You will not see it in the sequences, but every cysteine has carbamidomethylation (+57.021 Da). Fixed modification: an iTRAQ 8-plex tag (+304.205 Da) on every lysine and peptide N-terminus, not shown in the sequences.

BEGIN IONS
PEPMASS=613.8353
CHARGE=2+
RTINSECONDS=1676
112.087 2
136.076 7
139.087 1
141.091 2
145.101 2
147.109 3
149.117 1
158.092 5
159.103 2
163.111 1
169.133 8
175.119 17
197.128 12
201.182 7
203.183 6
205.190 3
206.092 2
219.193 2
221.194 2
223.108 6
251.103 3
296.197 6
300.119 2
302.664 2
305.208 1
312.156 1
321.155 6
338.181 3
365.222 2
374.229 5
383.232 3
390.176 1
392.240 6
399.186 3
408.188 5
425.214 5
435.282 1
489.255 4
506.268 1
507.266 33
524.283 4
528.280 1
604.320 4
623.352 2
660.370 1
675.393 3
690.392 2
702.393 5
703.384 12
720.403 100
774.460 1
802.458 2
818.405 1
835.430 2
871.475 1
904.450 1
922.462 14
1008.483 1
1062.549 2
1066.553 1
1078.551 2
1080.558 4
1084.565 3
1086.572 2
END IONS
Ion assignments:
175.119: y1
338.181: y2
425.214: y3
524.283: y4
623.352: y5
720.403: y6
835.430: y7
392.240: b1
507.266: b2
604.320: b3
703.384: b4
802.458: b5
158.092: y1-NH3
321.155: y2-NH3
408.188: y3-NH3
506.268: y4-H2O
702.393: y6-H2O
818.405: y7-NH3
489.255: b2-H2O
871.475: b6-H2O
675.393: a4
774.460: a5
169.133: int(PV-CO)
197.128: int(PV)
223.108: int(SY-CO)
251.103: int(SY)
296.197: int(PVV)
312.156: int(DPV)
112.087: immonium R-NH3
136.076: immonium Y
Candidates, best first:
1. SDPVVSYR | 0.99
Error: -4.0 ppm; Backbone bonds with an ion: 7 of 7; Protein: Elongation factor 2 (EEF2, A0A452EIR1); Species: Capra hircus; Measured neutral mass: 1225.656 Da

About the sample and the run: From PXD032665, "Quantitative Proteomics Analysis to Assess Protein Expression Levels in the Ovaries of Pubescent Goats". The sample material stems from Capra hircus. The sample: strain: Anhui white goat; material: ovary; itraq mix: prepubertal and pubertal ovaries. For digestion, trypsin was used. The peptides were measured on Q Exactive HF.